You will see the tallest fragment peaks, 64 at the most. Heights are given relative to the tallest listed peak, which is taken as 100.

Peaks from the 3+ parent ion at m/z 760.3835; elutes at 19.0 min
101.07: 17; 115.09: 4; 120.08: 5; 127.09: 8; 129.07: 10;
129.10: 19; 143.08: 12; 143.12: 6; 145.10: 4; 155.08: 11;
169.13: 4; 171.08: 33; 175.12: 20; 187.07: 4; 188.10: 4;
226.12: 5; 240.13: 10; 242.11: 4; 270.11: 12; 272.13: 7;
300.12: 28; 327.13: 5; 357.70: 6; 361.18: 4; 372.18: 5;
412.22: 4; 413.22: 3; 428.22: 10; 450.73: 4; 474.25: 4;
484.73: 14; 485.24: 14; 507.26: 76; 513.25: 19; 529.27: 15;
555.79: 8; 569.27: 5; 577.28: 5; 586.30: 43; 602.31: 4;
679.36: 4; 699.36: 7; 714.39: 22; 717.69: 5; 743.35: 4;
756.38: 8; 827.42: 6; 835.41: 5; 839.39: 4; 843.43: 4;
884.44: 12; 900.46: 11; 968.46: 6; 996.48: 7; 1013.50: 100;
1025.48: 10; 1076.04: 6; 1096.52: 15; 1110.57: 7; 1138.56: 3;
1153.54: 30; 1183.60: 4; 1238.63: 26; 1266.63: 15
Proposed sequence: GAP(ox)GNRGFPGQDGLAGPKGAPGER
Conf.: less likely
Other candidates: GAPGNRGFP(ox)GQDGLAGPKGAPGER [less likely]
The peaks do not settle the modification site.
Ion assignments (first sequence):
101.07: 17 [a2]; 115.09: 4 [none]; 120.08: 5 [imm F]; 127.09: 8 [none]; 129.07: 10 [b2];
129.10: 19 [none]; 143.08: 12 [none]; 143.12: 6 [none]; 145.10: 4 [none]; 155.08: 11 [none];
169.13: 4 [none]; 171.08: 33 [none]; 175.12: 20 [y1]; 187.07: 4 [none]; 188.10: 4 [none];
226.12: 5 [internal-AGP]; 240.13: 10 [none]; 242.11: 4 [b3]; 270.11: 12 [none]; 272.13: 7 [none];
300.12: 28 [none]; 327.13: 5 [none]; 357.70: 6 [y7(2+)]; 361.18: 4 [y3]; 372.18: 5 [none];
412.22: 4 [none]; 413.22: 3 [none]; 428.22: 10 [none]; 450.73: 4 [none]; 474.25: 4 [none];
484.73: 14 [none]; 485.24: 14 [none]; 507.26: 76 [none]; 513.25: 19 [none]; 529.27: 15 [y5];
555.79: 8 [none]; 569.27: 5 [none]; 577.28: 5 [none]; 586.30: 43 [y6]; 602.31: 4 [none];
679.36: 4 [none]; 699.36: 7 [none]; 714.39: 22 [y7]; 717.69: 5 [y22(3+)]; 743.35: 4 [none];
756.38: 8 [none]; 827.42: 6 [y17(2+)]; 835.41: 5 [none]; 839.39: 4 [none]; 843.43: 4 [none];
884.44: 12 [none]; 900.46: 11 [none]; 968.46: 6 [none]; 996.48: 7 [none]; 1013.50: 100 [none];
1025.48: 10 [none]; 1076.04: 6 [y22(2+)]; 1096.52: 15 [none]; 1110.57: 7 [none]; 1138.56: 3 [none];
1153.54: 30 [none]; 1183.60: 4 [none]; 1238.63: 26 [none]; 1266.63: 15 [none]

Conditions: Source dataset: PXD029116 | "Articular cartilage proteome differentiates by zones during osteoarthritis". This one is from Homo sapiens. Experimental condition: material: articular cartilage; extract: superficial zone. The peptides result from digestion with trypsin. Measurements were performed with Q Exactive as the instrument.